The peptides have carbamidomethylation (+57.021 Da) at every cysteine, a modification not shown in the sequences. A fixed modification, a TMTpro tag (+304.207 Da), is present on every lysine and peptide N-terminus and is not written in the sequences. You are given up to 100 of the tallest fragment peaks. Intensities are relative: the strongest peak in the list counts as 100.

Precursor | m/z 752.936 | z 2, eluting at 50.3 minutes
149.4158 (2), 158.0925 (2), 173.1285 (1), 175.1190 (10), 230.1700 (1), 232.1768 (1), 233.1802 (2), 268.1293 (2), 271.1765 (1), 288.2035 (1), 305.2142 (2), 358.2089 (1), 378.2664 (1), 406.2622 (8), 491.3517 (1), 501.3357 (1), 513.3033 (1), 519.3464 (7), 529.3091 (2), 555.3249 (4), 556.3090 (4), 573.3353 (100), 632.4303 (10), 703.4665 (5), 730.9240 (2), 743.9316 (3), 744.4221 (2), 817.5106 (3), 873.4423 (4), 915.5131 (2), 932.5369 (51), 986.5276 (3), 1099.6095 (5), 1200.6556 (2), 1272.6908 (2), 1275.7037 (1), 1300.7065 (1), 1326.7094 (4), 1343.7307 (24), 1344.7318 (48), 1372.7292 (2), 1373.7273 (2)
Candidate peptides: {"TLLANDPTSLR": "99%"}
PTMs: only the fixed ones
Formula: C59[13C]7H114N16[15N]2O21
Calculated mass: 1503.8581 Da
Share of listed intensity explained: 69%
Backbone bonds with an ion: 8 of 10
From protein: Serine/threonine-protein kinase mTOR (Mtor, Q9JLN9)
Residues: 2207-2217
Observed mass: 1503.857 Da
Cleavage: one end was not made by the enzyme
Order not shown by the fragments: P7-S9
Peak assignments: 158.0925 is y(1)-NH3; 175.1190 is y(1); 271.1765 is y(2)-NH3; 288.2035 is y(2); 305.2142 is tag ion; 358.2089 is y(3)-NH3; 378.2664 is a(1); 406.2622 is b(1); 491.3517 is a(2); 501.3357 is b(2)-H2O; 519.3464 is b(2); 555.3249 is y(5)-H2O; 556.3090 is y(5)-NH3; 573.3353 is y(5); 632.4303 is b(3); 703.4665 is b(4); 743.9316 is precursor-H2O(2+); 744.4221 is precursor-NH3(2+); 817.5106 is b(5); 873.4423 is y(8); 915.5131 is b(6)-NH3; 932.5369 is b(6); 986.5276 is y(9); 1099.6095 is y(10)

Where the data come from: The material is from Mus musculus. Experimental condition: extract: streptavidin-enriched biotinylated proteins; fraction: fraction 6. Digestion enzyme: trypsin. Frag. method: HCD.